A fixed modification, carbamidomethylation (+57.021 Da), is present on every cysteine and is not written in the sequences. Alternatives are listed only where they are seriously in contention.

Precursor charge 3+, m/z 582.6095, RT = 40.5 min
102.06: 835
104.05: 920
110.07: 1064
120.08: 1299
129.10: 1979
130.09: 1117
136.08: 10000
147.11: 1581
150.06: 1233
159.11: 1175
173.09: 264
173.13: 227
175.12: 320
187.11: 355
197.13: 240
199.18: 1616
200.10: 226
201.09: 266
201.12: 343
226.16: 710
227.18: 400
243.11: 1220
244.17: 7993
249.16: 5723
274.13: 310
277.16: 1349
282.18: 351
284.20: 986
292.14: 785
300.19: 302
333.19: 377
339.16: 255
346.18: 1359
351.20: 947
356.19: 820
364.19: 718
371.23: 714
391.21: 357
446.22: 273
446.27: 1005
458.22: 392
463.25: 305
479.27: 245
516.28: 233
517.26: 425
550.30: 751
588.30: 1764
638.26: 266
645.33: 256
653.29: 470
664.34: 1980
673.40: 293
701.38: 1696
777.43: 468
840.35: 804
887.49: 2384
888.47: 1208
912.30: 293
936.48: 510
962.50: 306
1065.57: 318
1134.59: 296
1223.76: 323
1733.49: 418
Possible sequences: {"GPHVCSMAEINAQGFK": 0.99}
Precursor error: +2.4 ppm
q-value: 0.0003
Protein: Threonine--tRNA ligase (thrS, S5ZK57)
Location: 103-118
Measured neutral mass: 1744.807 Da
Peaks accounted for:
102.06: immonium E
104.05: immonium M
110.07: immonium H
120.08: immonium F
129.10: y(1)-H2O
130.09: y(1)-NH3
147.11: y(1)
274.13: b(3)-H2O
277.16: y(2)-NH3
292.14: b(3)
351.20: y(3)
391.21: b(4)
479.27: y(4)
550.30: y(5)
638.26: b(6)
664.34: y(6)
777.43: y(7)
840.35: b(8)
888.47: y(8)-H2O

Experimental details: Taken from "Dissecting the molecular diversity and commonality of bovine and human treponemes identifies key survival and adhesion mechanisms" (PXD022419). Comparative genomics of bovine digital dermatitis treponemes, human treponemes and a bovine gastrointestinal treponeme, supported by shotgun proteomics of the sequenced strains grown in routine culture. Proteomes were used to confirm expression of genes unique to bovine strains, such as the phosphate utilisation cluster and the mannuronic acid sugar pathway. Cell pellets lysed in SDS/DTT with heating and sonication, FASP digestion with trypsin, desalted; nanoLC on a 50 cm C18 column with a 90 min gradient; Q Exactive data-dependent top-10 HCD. The sample: organism: Treponema pedis; material: cell pellet. Proteolysis: trypsin. Tandem mass spectra were obtained on Q Exactive.